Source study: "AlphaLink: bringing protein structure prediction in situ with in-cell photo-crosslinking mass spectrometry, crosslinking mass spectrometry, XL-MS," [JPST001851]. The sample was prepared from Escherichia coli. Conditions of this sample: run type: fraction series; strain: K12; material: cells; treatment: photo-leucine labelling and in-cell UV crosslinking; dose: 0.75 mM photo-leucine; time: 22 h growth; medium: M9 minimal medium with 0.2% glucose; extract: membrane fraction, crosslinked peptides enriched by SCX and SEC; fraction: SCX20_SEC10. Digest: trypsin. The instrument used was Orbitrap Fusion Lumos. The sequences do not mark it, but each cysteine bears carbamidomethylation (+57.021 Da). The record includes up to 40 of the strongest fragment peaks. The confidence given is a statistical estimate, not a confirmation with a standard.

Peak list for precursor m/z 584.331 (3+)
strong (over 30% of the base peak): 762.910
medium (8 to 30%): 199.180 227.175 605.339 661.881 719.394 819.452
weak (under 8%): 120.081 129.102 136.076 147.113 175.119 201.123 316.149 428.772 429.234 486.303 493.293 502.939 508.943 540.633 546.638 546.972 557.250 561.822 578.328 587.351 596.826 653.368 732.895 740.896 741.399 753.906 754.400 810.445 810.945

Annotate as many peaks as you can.
y1 +R 175.119 | y4 +PLT 486.303 | y5 +T 587.351 | y7++ +LR 428.772 | y8++ +E 493.293 | y9++ +H 561.822 | y10++ +S 605.339 | y11++ +I 661.881 | y12++ +D 719.394 | y13++ +S 762.910 | y13+++ 508.943 | y14++ +L 819.452 | y14+++ 546.638 | b2 +LL 227.175 | b4 +SD 429.234 | y10-NH3++ 596.826 | y11-NH3++ 653.368 | y13-H2O++ 753.906 | y13-NH3++ 754.400 | y14-H2O++ 810.445 | y14-NH3++ 810.945 | a2 199.180 | p-H2O+++ 578.328 | internal LS 201.123 | internal LSD 316.149 | y14+++ isotope 546.972

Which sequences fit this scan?
LLSDISHELRTPLTR 0.99